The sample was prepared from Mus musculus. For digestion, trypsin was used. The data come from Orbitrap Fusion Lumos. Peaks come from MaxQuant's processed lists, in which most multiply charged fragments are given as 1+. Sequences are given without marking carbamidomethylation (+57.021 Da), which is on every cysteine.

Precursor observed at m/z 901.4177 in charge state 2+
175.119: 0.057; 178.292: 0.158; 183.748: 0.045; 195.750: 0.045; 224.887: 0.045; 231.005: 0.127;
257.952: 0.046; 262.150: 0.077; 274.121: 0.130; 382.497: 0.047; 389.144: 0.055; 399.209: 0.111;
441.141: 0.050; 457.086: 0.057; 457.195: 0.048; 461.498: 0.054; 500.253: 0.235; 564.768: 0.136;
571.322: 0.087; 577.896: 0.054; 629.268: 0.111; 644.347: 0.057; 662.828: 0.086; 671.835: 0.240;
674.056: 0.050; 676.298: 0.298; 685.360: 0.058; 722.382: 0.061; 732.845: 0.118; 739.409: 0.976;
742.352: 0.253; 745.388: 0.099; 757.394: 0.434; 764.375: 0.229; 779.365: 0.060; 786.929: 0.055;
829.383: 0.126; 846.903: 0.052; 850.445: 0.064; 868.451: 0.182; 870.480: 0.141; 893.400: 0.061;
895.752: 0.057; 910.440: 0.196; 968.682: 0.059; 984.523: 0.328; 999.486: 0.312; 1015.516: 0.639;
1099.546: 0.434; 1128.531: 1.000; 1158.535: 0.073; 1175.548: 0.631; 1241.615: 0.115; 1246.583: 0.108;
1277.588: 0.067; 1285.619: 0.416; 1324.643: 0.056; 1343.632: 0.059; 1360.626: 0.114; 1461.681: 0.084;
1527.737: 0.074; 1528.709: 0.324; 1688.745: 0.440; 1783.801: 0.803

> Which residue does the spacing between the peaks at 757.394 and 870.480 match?
A gap of 113.086 fits leucine or isoleucine (L/I), residue mass 113.084.

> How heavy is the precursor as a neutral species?
Take the m/z, subtract 1.00728, multiply what remains by 2, and you get 1800.821 Da.

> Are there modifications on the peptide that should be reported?
None to report.

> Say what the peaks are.
175.12: y1 +R, 262.15: y2 +S, 399.21: y3 +H, 500.25: y4 +T, 757.39: y7 +GSL, 870.48: y8 +L, 984.52: y9 +N, 1099.55: y10 +D, 1285.62: y11 +W, 1528.71: y13 +DQ, 1688.75: y14 +C, 274.12: b2 +IC, 389.14: b3 +D

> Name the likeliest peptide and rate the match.
ICDQWDNLGSLTHSR
Confidence in the match: 99%

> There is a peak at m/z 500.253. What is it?
What appears at m/z 500.253 is y4, namely the last 4 residues (THSR), charge 1+.

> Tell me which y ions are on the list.
y1, y2, y3, y4, y7, y8, y9, y10, y11, y13 and y14.